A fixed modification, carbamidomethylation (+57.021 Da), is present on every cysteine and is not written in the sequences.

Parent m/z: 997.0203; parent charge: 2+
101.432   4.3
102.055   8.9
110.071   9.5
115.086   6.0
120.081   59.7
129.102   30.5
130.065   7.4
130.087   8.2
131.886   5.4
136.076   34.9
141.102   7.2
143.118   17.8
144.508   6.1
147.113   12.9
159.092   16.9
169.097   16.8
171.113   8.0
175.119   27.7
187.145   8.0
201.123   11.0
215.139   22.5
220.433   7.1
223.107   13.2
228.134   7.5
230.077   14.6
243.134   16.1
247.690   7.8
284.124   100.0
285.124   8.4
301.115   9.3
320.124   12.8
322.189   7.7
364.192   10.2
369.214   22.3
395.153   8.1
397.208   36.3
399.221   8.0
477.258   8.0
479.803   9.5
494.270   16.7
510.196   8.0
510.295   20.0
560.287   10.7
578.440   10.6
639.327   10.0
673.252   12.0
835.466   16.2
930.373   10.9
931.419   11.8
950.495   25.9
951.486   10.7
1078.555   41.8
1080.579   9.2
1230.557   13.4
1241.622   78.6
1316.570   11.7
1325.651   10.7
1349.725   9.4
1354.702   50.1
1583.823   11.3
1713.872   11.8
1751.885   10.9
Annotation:
175.119 y1 +R
322.189 y2 +F
494.270 y4 +TA
835.466 y7 +ELV
950.495 y8 +D
1078.555 y9 +Q
1241.622 y10 +Y
1354.702 y11 +L
243.134 b2 +EI
639.327 b6
102.055 a1
215.139 a2
284.124 PAD internal
397.208 IPAD internal
510.295 PADIL internal
120.081 F immonium
136.076 Y immonium
Interpretation: EIPADILYQDELVTAFR
ID confidence: very high, 99%
Formula: C91H141N21O29
Matched intensity: 54%
Protein: Hit family protein (VC_1897, Q9KQV1)
Position in protein: 14-30
Species: Vibrio cholerae
Precursor neutral mass: 1992.026 Da
Residues whose order the peaks leave open: E1-I2, P3-I6, E11-V13, T14-A15

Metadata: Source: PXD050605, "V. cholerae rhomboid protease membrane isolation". The sample is from Vibrio cholerae O1 biovar El Tor str. N16961. Sample details: strain: N16961; material: membrane fraction; fraction: gel band 10. Proteins were subjected to digestion with trypsin. Instrument: Orbitrap Fusion Lumos.